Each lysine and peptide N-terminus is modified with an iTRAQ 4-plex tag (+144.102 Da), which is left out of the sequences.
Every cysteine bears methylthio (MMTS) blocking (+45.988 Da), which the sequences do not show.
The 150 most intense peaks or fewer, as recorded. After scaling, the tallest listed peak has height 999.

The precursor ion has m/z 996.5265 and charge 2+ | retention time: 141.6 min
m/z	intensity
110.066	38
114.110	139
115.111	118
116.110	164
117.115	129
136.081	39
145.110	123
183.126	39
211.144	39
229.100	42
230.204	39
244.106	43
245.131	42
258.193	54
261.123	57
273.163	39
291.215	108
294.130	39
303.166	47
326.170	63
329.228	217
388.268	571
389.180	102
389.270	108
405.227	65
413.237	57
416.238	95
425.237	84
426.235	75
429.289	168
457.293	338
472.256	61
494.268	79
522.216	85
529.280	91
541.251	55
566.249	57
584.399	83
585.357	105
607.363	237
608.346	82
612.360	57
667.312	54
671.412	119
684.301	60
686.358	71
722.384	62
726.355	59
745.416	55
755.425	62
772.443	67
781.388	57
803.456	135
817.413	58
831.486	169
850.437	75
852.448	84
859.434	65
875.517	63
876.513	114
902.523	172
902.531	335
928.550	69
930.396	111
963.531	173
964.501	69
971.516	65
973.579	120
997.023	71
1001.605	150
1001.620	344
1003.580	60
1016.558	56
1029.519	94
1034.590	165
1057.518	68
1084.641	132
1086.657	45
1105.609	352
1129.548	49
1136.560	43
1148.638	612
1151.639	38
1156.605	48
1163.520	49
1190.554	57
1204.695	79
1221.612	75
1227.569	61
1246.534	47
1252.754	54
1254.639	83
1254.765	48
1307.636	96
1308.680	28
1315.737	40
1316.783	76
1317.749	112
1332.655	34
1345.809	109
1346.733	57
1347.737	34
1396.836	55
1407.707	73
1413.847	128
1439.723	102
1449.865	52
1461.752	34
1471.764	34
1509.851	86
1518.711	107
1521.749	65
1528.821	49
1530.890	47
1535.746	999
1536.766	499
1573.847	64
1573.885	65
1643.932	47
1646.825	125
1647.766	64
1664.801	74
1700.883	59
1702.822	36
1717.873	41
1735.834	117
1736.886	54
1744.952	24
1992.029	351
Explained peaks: 1535.746 (y14); 1105.609 (y10); 1992.029 (precursor); 457.293 (b3); 607.363 (y5); 329.228 (b2); 963.531 (y8); 429.289 (a3); 116.110 (reporter); 114.110 (reporter); 117.115 (reporter); 145.110 (whole tag); 115.111 (reporter); 1518.711 (y14-NH3); 1307.636 (y12); 1029.519 (b9); 494.268 (y4); 850.437 (y7); 722.384 (y6); 1016.558 (y9-H2O); 258.193 (b1)
Match: LAQPMSDAALQDLFATR (confidence 99%)
PTMs: only the fixed ones
Formula: C84[13C]3H142N23[15N]O27S
Calculated monoisotopic mass: 1991.0268 Da
Matched intensity: 30%
Backbone bonds with an ion: 10 of 16
Taxon: Acidithiobacillus ferrooxidans
Neutral mass: 1991.038 Da

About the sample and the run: This one is from Acidithiobacillus ferrooxidans ATCC 53993. Proteolysis: trypsin. Analysis was carried out on TripleTOF 5600.